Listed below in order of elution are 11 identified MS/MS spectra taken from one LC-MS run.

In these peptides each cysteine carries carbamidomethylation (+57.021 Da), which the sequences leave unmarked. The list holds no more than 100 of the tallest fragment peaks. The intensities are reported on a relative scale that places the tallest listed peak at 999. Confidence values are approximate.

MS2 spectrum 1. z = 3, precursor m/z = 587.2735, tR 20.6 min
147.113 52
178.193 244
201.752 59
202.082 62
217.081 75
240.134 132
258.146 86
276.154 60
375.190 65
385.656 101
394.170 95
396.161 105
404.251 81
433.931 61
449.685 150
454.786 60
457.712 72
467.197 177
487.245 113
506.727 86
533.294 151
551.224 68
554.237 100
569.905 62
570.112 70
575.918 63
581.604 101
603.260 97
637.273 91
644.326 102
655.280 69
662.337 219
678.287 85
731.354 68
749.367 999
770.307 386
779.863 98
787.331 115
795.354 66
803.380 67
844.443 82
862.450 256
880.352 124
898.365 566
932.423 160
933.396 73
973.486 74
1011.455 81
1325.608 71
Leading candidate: SNGHASTDQLSEEKEK, almost certain
Fragment ions: 147.11 [y1] | 202.08 [b2] | 217.08 [TD internal] | 258.15 [y2-H2O] | 276.15 [y2] | 375.19 [y6++] | 385.66 [b8++] | 396.16 [b4] | 404.25 [y3] | 449.69 [b9++] | 467.20 [b5] | 487.25 [y8-NH3++] | 533.29 [y4] | 554.24 [b6] | 581.60 [prec-NH3+++] | 637.27 [b7-H2O] | 644.33 [y5-H2O] | 655.28 [b7] | 662.34 [y5] | 731.35 [y6-H2O] | 749.37 [y6] | 770.31 [b8] | 779.86 [y14++] | 844.44 [y7-H2O] | 862.45 [y7] | 880.35 [b9-H2O] | 898.37 [b9] | 973.49 [y8-NH3] | 1011.46 [b10]

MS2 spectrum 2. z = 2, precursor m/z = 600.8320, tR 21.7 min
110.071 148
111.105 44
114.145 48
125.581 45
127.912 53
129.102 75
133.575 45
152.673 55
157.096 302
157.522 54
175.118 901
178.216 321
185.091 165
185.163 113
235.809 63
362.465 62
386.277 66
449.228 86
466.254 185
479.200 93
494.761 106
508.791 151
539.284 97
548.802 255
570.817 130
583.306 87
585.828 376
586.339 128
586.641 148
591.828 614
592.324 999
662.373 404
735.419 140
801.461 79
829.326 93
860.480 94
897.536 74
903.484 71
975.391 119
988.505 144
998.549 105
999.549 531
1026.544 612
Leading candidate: SPPTRPVPGHR, highly likely
Fragment ions: 110.07 [H immonium] | 157.10 [a2] | 175.12 [y1] | 185.09 [b2] | 449.23 [y4-NH3] | 466.25 [y4] | 508.79 [y9++] | 539.28 [b5] | 548.80 [y10-NH3++] | 591.83 [prec-H2O++] | 592.32 [prec-NH3++] | 662.37 [y6] | 735.42 [b7] | 801.46 [y7-NH3] | 998.55 [y9-H2O] | 999.55 [y9-NH3] | 1026.54 [b10]

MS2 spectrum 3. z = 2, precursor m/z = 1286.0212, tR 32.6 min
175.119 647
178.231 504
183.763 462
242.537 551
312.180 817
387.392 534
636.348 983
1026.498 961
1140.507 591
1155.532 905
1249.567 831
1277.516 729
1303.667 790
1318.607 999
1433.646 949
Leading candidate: YTDQGGEEEEDYESEEQLQHR, highly likely
Fragment ions: 175.12 [y1] | 312.18 [y2] | 1026.50 [y8] | 1155.53 [y9] | 1277.52 [prec-NH3++] | 1318.61 [y10] | 1433.65 [y11]

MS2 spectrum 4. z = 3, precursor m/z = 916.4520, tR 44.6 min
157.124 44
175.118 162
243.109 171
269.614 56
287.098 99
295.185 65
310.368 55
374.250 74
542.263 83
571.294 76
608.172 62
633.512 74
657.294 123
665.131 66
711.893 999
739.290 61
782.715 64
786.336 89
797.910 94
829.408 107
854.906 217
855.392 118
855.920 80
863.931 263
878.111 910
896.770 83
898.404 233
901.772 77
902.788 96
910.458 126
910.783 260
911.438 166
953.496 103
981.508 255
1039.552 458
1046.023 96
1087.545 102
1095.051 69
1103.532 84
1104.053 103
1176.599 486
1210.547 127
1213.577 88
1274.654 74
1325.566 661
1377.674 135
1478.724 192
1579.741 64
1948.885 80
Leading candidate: DGGGVRDEGPAAAGDGLGRPLGPTPSQSR, highly likely
Fragment ions: 175.12 [y1] | 287.10 [b4] | 542.26 [b6] | 657.29 [b7] | 711.89 [y14++] | 786.34 [b8] | 797.91 [y16++] | 829.41 [y8] | 854.91 [b19++] | 878.11 [y28+++] | 910.46 [prec-H2O+++] | 910.78 [prec-NH3+++] | 981.51 [y21++] | 1039.55 [y10] | 1046.02 [y22++] | 1087.55 [b24++] | 1095.05 [y23-NH3++] | 1103.53 [y23++] | 1210.55 [b14] | 1325.57 [b15]

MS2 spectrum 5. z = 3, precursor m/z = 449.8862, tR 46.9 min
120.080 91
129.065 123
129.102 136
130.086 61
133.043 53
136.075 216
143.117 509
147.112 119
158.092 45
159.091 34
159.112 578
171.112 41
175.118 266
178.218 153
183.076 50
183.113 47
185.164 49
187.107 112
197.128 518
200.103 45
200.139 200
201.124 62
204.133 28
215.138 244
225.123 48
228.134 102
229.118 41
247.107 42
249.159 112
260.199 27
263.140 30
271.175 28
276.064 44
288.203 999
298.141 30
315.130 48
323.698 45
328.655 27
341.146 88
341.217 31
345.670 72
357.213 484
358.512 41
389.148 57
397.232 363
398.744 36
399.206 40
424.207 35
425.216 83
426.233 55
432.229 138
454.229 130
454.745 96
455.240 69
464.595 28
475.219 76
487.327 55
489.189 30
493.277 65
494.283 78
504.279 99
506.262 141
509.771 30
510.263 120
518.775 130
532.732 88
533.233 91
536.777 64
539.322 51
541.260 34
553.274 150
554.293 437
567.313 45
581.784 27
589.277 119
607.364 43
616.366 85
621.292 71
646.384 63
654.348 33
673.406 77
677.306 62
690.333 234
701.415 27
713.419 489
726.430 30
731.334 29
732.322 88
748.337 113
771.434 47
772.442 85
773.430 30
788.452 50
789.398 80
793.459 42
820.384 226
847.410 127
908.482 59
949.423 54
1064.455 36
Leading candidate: GILDCVHQSYR, almost certain
Fragment ions: 133.04 [C(cam) immonium] | 136.08 [Y immonium] | 143.12 [a2] | 158.09 [y1-NH3] | 171.11 [b2] | 175.12 [y1] | 345.67 [y5++] | 425.22 [y3] | 475.22 [y7++] | 532.73 [y8++] | 533.23 [y8++ iso1] | 553.27 [y4] | 589.28 [y9++] | 690.33 [y5] | 789.40 [y6] | 949.42 [y7] | 1064.46 [y8]

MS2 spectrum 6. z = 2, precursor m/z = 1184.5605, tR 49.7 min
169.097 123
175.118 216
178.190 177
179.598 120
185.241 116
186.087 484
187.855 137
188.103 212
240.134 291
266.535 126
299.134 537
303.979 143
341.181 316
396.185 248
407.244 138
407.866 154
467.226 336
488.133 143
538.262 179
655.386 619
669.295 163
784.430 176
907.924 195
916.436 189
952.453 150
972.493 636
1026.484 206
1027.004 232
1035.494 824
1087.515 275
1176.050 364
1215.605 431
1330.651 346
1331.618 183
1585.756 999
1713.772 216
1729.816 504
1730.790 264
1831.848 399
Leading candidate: [Acetyl]-AGQPAATGSPSADKDGMEPNVVAR, almost certain
Fragment ions: 169.10 [PA internal] | 175.12 [y1] | 186.09 [GQ internal] | 240.13 [PAA internal] | 299.13 [b3] | 341.18 [PAAT internal] | 396.19 [b4] | 467.23 [b5] | 538.26 [b6] | 655.39 [y6] | 784.43 [y7] | 972.49 [y9] | 1026.48 [y21-H2O++] | 1035.49 [y21++] | 1087.52 [y10] | 1176.05 [prec-NH3++] | 1215.61 [y11] | 1330.65 [y12] | 1585.76 [y15] | 1729.82 [y17]

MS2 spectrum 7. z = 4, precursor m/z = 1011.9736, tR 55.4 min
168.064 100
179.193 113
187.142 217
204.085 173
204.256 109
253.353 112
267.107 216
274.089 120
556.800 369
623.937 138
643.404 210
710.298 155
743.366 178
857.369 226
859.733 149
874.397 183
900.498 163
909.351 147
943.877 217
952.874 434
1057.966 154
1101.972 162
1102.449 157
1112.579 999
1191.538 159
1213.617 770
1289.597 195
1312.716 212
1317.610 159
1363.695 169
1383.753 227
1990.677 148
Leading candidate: HEEVSQFKEEGDASEDSPLSSASSQAVTPDEQPTLGKK, highly likely
Fragment ions: 267.11 [b2] | 556.80 [y10++] | 643.40 [y6] | 710.30 [b6] | 743.37 [y22+++] | 857.37 [b7] | 900.50 [y8] | 909.35 [b16++] | 943.88 [b17-H2O++] | 952.87 [b17++] | 1057.97 [b19++] | 1112.58 [y10] | 1213.62 [y11] | 1312.72 [y12] | 1383.75 [y13]

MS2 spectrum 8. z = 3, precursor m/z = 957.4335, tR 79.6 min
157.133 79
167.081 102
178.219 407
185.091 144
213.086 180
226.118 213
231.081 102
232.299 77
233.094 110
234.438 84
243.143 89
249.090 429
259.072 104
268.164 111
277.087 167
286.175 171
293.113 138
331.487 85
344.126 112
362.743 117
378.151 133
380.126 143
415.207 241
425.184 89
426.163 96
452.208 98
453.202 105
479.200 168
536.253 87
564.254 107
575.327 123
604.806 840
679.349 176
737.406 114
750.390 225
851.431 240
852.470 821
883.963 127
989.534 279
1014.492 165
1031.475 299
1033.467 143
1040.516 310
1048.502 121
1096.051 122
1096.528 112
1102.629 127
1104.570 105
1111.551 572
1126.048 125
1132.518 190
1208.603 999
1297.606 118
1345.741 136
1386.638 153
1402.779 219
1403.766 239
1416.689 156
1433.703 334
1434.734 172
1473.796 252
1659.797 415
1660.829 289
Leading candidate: M[Oxidation]EPDMYWNKPEPQPPYTAASAQFR, highly likely
Fragment ions: 213.09 [b2-CH4SO] | 249.09 [a2] | 259.07 [b2-H2O] | 277.09 [b2] | 344.13 [PDM internal] | 604.81 [y11++] | 679.35 [y6] | 750.39 [y7] | 851.43 [y8] | 1014.49 [y9] | 1111.55 [y10] | 1126.05 [y19++] | 1208.60 [y11] | 1297.61 [y22++] | 1416.69 [y13-NH3] | 1433.70 [y13] | 1659.80 [y15]

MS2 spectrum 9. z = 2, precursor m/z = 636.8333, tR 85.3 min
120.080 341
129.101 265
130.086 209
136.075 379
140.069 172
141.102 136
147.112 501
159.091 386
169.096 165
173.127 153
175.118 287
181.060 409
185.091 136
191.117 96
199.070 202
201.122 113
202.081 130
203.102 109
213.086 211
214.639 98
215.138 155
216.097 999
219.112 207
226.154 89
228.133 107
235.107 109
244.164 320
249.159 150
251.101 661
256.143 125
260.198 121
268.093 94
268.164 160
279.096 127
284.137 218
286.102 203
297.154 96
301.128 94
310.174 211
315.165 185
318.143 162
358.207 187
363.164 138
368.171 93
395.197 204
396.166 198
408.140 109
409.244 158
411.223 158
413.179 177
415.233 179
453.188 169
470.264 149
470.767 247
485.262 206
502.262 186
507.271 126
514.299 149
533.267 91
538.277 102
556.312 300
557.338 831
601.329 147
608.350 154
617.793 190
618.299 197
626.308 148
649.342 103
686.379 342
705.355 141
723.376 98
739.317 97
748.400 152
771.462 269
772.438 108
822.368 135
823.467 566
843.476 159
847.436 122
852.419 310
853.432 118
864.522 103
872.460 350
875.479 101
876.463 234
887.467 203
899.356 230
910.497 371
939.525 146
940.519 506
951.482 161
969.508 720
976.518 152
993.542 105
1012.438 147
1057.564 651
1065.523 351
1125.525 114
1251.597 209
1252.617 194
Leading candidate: SQFSPAVFVYK, almost certain
Fragment ions: 120.08 [F immonium] | 129.10 [y1-H2O] | 130.09 [y1-NH3] | 136.08 [Y immonium] | 147.11 [y1] | 199.07 [b2-NH3] | 216.10 [b2] | 268.16 [PAV internal] | 310.17 [y2] | 363.16 [b3] | 409.24 [y3] | 415.23 [PAVF internal] | 514.30 [PAVFV internal] | 556.31 [y4] | 823.47 [y7] | 910.50 [y8] | 1057.56 [y9]
Likely interfering peptide: ETLNSIWNVEDHINPK (3+, m/z 636.98): 244.16 [y2] | 358.21 [y3] | 608.35 [y5] | 723.38 [y6] | 852.42 [y7] | 951.48 [y8] | 1065.52 [y9] | 1251.60 [y10]

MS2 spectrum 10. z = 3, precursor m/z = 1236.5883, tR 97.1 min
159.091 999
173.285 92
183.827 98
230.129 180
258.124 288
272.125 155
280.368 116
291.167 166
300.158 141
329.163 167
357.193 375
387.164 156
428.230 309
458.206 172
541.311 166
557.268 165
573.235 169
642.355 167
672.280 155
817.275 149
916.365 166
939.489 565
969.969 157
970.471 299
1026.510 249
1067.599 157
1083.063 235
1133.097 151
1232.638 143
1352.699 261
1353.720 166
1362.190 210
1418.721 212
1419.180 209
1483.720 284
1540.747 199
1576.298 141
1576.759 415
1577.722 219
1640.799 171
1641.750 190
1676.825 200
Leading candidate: VAWAEADENEEEAVILAQEEEGVEKPAETHLSGK, highly likely
Fragment ions: 159.09 [W immonium] | 230.13 [AW-CO internal] | 258.12 [AW internal] | 272.13 [AEA internal] | 291.17 [y3] | 300.16 [EAV internal] | 329.16 [AWA internal] | 357.19 [b3] | 387.16 [WAE internal] | 428.23 [b4] | 458.21 [AWAE internal] | 541.31 [y5] | 557.27 [b5] | 642.36 [y6] | 939.49 [y9] | 969.97 [y18++] | 970.47 [y18++ iso1] | 1026.51 [y19++] | 1067.60 [y10] | 1083.06 [y20++] | 1232.64 [y23++] | 1352.70 [y13] | 1418.72 [y26++] | 1540.75 [y28++] | 1640.80 [y30++]

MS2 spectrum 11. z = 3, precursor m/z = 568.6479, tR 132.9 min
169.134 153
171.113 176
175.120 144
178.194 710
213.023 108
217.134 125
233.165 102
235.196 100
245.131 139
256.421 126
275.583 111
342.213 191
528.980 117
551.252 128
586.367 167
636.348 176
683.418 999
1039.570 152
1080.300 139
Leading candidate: LMAAYVQLMPALVQR, highly likely
Fragment ions: 175.12 [y1] | 217.13 [a2] | 245.13 [b2] | 342.21 [y6++] | 586.37 [y5] | 683.42 [y6]

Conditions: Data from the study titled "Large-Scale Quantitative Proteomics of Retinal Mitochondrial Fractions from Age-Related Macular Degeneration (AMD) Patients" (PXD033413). Sample: Homo sapiens. RPE pellets freeze/thawed, differential centrifugation to organelle-enriched fraction; surfactant cocktail extraction, precipitation, on-pellet tryptic digestion; nano-LC (65 cm C18, 180 min) Orbitrap Fusion Lumos DDA, HCD, 240k MS1 (IonStar label-free). Sample conditions: material: retinal pigment epithelium, organelle-enriched fraction; clinical group: early AMD (Minnesota Grading System stage 2). Proteins were digested with trypsin. Spectrometer: Orbitrap Fusion Lumos.